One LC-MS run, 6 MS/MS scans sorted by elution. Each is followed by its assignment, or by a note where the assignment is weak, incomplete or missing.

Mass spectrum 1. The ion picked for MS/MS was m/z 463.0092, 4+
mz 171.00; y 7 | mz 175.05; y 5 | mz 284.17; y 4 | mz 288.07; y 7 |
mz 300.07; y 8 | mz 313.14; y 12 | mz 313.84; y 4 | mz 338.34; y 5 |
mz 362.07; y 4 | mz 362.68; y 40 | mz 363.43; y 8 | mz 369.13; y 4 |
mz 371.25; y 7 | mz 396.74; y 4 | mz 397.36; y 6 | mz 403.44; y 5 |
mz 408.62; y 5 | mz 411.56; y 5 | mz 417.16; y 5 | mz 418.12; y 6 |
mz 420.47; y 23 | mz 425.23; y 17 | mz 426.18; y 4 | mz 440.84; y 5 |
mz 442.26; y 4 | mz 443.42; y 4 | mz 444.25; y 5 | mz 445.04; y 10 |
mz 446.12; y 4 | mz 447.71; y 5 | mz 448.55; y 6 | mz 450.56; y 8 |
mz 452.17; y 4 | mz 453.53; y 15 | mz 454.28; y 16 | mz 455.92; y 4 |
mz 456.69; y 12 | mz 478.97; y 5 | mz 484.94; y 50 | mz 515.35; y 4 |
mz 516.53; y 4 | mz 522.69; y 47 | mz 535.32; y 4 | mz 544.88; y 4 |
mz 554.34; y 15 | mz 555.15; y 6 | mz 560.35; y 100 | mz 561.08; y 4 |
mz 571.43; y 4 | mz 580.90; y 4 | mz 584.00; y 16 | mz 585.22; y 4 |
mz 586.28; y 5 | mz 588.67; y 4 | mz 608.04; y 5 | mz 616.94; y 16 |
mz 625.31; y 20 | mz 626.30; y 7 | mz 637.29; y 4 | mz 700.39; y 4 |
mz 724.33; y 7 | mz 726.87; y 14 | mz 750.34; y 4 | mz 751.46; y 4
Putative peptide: VAILGYGSQGHAHALNLK
ID confidence: confident, 98%
Alternatives: -
Backbone bonds with an ion: 7 of 17 | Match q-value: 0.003
Peak assignments: 616.94 = y12^2+; 726.87 = y14^2+; 484.94 = y14^3+; 522.69 = y15^3+; 560.35 = y16^3+; 584.00 = y17^3+; 171.00 = b2; 284.17 = b3; 454.28 = b5; 445.04 = b9^2+

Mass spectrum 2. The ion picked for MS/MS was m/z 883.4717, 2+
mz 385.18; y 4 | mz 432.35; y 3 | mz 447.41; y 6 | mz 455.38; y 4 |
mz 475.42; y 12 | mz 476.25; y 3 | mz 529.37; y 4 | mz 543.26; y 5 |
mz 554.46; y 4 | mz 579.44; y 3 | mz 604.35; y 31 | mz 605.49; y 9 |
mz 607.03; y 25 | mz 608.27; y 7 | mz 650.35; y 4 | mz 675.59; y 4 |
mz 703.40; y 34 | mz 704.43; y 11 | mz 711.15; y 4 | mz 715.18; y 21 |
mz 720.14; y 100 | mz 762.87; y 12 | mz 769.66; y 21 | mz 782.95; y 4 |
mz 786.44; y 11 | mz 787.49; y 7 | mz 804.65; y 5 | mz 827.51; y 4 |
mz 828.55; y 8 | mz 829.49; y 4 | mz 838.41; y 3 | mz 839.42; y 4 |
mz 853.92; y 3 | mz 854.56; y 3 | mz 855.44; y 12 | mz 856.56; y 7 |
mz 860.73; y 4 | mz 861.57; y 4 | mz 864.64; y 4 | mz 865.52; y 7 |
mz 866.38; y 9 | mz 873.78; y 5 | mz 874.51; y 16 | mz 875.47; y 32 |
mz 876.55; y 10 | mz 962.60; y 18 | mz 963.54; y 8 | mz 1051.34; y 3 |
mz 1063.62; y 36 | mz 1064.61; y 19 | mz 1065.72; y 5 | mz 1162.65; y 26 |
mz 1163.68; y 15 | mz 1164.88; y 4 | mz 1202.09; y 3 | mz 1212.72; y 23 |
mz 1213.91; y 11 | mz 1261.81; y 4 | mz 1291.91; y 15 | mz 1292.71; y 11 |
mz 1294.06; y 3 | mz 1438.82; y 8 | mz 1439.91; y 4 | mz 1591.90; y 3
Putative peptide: [Gln->pyro-Glu]-QLLHEVTSPQAFSGLR
ID confidence: confident, 99%
Alternatives: -
Backbone bonds with an ion: 10 of 15 | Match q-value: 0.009
Peak assignments: 432.35 = y4; 579.44 = y5; 650.35 = y6; 875.47 = y8; 962.60 = y9; 1063.62 = y10; 1162.65 = y11; 715.18 = y13^2+; 475.42 = b4; 604.35 = b5; 703.40 = b6; 1591.90 = b15; 786.44 = b7-H2O; 447.41 = a4; 476.25 = b4 isotope; 605.49 = b5 isotope; 704.43 = b6 isotope; 876.55 = y8 isotope; 963.54 = y9 isotope; 1064.61 = y10 isotope; 1163.68 = y11 isotope

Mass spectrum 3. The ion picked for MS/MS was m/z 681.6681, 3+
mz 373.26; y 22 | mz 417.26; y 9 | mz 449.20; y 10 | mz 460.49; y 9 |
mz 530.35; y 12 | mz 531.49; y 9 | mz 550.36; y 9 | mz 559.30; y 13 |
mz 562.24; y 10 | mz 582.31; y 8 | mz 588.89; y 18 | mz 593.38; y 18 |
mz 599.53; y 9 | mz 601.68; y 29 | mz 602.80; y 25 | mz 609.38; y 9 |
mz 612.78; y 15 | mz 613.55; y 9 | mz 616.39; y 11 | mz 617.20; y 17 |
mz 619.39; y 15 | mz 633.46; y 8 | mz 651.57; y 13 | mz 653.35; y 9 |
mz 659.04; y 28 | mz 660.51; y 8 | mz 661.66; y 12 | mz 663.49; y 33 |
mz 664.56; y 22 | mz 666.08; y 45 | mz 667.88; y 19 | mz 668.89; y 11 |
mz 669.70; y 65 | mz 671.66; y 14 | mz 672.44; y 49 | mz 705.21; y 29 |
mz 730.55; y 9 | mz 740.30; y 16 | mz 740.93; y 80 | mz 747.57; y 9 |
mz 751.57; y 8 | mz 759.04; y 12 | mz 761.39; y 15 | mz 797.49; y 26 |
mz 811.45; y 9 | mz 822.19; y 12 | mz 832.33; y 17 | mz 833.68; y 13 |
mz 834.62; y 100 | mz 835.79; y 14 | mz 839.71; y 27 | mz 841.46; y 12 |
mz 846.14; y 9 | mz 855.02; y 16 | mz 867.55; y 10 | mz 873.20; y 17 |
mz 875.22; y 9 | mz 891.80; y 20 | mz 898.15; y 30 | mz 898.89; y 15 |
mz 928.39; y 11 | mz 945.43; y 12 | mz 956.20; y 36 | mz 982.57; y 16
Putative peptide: AVQHEMDHLDGFLFLDR
ID confidence: tentative, 60%
Alternatives: none of these [tentative, 40%]
Peak assignments: 550.36 = y4; 663.49 = y5; 867.55 = y7; 982.57 = y8; 873.20 = y14^2+; 582.31 = y14^3+; 811.45 = b7; 588.89 = b10^2+; 747.57 = b13^2+; 617.20 = b11^2+ or y10^2+

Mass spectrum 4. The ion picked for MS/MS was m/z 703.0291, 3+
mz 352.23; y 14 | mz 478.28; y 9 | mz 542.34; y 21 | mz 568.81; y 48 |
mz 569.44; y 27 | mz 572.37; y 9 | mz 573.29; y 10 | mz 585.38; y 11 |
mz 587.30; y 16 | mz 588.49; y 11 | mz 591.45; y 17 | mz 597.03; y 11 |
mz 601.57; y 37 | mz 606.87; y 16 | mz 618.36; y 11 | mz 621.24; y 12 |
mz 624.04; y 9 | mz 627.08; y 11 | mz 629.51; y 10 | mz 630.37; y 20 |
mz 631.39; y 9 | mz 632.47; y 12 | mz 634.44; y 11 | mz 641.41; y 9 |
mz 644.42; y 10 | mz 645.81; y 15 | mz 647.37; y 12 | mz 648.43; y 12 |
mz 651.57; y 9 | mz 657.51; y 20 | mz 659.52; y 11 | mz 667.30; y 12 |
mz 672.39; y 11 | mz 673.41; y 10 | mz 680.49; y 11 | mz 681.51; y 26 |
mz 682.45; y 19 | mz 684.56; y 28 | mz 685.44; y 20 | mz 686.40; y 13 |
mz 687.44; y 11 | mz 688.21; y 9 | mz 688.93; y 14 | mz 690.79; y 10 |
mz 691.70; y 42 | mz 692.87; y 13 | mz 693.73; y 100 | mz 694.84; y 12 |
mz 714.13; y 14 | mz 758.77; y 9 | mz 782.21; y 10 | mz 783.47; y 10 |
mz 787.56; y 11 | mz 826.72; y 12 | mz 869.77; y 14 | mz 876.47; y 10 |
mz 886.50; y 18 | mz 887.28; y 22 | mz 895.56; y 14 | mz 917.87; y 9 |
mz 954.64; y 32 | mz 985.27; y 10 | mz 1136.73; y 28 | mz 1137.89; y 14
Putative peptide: DLPELLDVEPDAGLGNGGLGR
ID confidence: fairly confident, 90%
Alternatives: -
Backbone bonds with an ion: 5 of 20 | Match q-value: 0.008
Peak assignments: 573.29 = y6; 630.37 = y7; 542.34 = y12^2+; 606.87 = y13^2+; 714.13 = y15^2+; 681.51 = b6; 895.56 = b8; 783.47 = y9-NH3; 631.39 = y7 isotope

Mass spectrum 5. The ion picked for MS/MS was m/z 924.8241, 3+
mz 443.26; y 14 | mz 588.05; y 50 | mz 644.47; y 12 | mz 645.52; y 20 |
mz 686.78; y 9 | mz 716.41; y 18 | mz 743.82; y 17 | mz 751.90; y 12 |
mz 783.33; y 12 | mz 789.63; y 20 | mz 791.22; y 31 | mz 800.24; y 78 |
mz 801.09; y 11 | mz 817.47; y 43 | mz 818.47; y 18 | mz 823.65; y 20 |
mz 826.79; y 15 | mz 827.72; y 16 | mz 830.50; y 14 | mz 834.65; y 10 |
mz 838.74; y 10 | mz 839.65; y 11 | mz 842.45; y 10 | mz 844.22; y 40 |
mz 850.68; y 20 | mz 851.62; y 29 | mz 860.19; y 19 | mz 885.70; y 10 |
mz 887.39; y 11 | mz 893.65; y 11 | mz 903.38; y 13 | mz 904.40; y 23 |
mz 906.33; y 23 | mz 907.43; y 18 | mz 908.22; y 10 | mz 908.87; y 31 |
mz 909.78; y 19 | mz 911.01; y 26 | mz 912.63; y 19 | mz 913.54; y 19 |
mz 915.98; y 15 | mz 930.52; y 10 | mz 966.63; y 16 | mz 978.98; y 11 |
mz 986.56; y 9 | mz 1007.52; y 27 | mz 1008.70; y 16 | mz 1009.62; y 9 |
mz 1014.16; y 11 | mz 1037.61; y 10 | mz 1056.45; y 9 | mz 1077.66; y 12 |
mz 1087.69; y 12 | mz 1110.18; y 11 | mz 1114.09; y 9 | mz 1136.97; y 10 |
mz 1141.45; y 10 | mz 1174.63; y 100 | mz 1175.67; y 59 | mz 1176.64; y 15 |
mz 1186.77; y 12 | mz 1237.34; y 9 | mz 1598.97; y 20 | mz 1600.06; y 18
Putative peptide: AKIELSSAQQTDVNLPFITADQTGPK
ID confidence: fairly confident, 90%
Alternatives: -
Backbone bonds with an ion: 8 of 25 | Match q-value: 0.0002
Peak assignments: 645.52 = y6; 716.41 = y7; 817.47 = y8; 930.52 = y9; 1077.66 = y10; 1174.63 = y11; 588.05 = y11^2+; 644.47 = y12^2+; 686.78 = b13^2+; 743.82 = b14^2+; 1598.97 = b15; 800.24 = b15^2+; 791.22 = b15-H2O^2+; 839.65 = b16-H2O^2+; 818.47 = y8 isotope; 1175.67 = y11 isotope; 1600.06 = b15 isotope

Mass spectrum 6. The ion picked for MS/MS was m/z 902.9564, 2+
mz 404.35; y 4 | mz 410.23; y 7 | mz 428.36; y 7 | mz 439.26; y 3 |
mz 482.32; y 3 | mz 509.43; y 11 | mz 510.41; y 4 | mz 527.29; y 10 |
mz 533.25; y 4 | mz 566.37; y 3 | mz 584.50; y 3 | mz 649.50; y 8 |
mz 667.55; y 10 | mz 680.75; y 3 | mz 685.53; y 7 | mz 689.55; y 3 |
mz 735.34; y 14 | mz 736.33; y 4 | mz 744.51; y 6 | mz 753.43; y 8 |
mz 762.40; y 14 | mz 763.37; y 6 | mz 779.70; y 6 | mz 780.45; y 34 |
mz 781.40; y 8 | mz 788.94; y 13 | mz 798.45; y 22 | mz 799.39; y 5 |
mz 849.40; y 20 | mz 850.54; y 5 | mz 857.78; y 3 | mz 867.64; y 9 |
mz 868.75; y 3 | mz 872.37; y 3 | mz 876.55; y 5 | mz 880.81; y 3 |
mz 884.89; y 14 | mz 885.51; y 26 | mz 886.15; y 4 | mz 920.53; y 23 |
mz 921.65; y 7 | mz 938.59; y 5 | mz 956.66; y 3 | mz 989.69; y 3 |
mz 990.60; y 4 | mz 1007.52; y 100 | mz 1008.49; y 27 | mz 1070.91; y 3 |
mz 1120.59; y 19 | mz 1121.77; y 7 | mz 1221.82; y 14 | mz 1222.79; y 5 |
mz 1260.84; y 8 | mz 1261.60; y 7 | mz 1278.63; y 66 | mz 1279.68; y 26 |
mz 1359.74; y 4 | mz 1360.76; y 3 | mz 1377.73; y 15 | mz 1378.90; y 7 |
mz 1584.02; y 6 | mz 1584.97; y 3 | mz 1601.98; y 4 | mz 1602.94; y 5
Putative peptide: EVAQVGTISANSDESIGK
ID confidence: confident, 99%
Alternatives: -
Backbone bonds with an ion: 12 of 17 | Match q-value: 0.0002
Peak assignments: 404.35 = y4; 533.25 = y5; 735.34 = y7; 849.40 = y8; 920.53 = y9; 1007.52 = y10; 1120.59 = y11; 1221.82 = y12; 1278.63 = y13; 1377.73 = y14; 689.55 = y14^2+; 753.43 = y15^2+; 788.94 = y16^2+; 428.36 = b4; 527.29 = b5; 685.53 = b7; 798.45 = b8; 885.51 = b9; 956.66 = b10; 1359.74 = y14-H2O; 410.23 = b4-H2O; 509.43 = b5-H2O; 566.37 = b6-H2O; 780.45 = b8-H2O; 867.64 = b9-H2O; 938.59 = b10-H2O; 736.33 = y7 isotope; 799.39 = b8 isotope; 850.54 = y8 isotope; 868.75 = b9-H2O isotope; 921.65 = y9 isotope; 1008.49 = y10 isotope; 1121.77 = y11 isotope; 1222.79 = y12 isotope; 1279.68 = y13 isotope; 1378.90 = y14 isotope

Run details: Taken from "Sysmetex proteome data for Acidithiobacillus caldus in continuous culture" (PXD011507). Sample origin: Acidithiobacillus caldus. Conditions of this sample: strain: DSM 8584; genome: GCF_000175575.2; setting: axenic continuous culture, 38 °C; medium: Mackintosh basal salt medium with 5 mM potassium tetrathionate, pH 2.0. The proteins were cleaved with trypsin. Instrument: LTQ Orbitrap Elite (fragmentation by CID). Fragment masses are of low resolution, good to about 0.5 m/z.